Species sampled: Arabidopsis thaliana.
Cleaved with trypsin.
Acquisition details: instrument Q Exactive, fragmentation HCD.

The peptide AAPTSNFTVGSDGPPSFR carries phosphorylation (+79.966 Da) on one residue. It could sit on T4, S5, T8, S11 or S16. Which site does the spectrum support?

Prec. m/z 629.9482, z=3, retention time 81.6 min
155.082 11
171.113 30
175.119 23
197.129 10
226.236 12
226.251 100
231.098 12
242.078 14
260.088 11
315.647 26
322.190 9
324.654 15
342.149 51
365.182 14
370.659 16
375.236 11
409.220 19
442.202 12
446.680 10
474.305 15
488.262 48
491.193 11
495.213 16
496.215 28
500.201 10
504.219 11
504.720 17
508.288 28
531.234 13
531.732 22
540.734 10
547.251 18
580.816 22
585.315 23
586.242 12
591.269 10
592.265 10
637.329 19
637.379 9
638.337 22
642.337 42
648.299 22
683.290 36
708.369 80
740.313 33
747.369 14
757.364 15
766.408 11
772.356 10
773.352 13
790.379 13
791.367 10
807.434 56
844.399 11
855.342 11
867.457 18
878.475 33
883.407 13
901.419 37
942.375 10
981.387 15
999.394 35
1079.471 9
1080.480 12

The ion evidence from y5++ at 342.149, y5 at 683.290 and y6 at 740.313 matches a modified S16 and not a modification on S11. S16 fits y5++ at 342.149, y5 at 683.290 and y9 at 999.394; the alternative, T8, fails to. y5++ at 342.149, y5 at 683.290 and y9 at 999.394 can be matched with the modification on S16, but not with it on S5. S16 carries the modification: AAPTSNFTVGSDGPPS(+79.97)FR.

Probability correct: 99%
Assigned peaks: y5++ = 342.15, y4-H3PO4 = 488.26, y6-H3PO4 = 642.34, y9-H3PO4 = 901.42, y5 = 683.29, y9 = 999.39, y6 = 740.31, y5-H3PO4 = 585.32, y1 = 175.12, internal-PTSNFT = 648.30, internal-PTSNF = 547.25, y6++ = 370.66, y9-H2O = 981.39, y7-H3PO4 = 757.36, internal-GSD-H2O = 242.08, b8-NH3 = 773.35, b8 = 790.38, y4 = 586.24, y8-H3PO4 = 844.40, internal-GSD = 260.09, y7 = 855.34, y9-H2O++ = 491.19, b8-H2O = 772.36, y8 = 942.38, y9++ = 500.20, y10-H2O++ = 540.73, y2 = 322.19
Likely interfering peptide: AVC(+57.02)M(+15.99)ISNNTAVAEVFSR, 3+, precursor 628.97. Ions: b2 = 171.11, y3 = 409.22, y4 = 508.29, y5 = 637.33, y6 = 708.37, y7 = 807.43, y8 = 878.48